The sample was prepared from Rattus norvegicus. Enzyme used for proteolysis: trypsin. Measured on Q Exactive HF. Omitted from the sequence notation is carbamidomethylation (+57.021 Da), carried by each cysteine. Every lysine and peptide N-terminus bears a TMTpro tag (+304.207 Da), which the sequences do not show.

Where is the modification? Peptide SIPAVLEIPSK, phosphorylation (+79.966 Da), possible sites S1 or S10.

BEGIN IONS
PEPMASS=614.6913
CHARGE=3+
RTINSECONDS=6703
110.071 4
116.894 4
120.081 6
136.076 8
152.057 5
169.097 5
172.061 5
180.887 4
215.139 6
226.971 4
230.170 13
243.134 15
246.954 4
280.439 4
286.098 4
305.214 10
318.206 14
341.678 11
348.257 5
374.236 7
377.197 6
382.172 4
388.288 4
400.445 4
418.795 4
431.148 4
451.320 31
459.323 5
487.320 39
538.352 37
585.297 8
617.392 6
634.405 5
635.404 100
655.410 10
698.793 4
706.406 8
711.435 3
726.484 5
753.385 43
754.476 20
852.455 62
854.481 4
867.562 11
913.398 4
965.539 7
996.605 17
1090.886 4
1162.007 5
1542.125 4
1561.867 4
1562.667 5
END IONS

S1 bears the modification, and the peptide is S[+79.9663]IPAVLEIPSK. S1 fits y3 at 635.404, b4 at 753.385 and b5 at 852.455; the alternative, S10, fails to.

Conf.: very strong
Explained peaks: {"169.097": "PA internal", "215.139": "LE-CO internal", "243.134": "LE internal", "305.214": "whole tag", "318.206": "y3(2+)", "451.320": "y1", "487.320": "b2-H3PO4", "538.352": "y2", "585.297": "b2", "617.392": "y3-H2O", "635.404": "y3", "655.410": "b4-H3PO4", "753.385": "b4", "754.476": "b5-H3PO4", "852.455": "b5", "867.562": "b6-H3PO4", "965.539": "b6", "996.605": "b7-H3PO4"}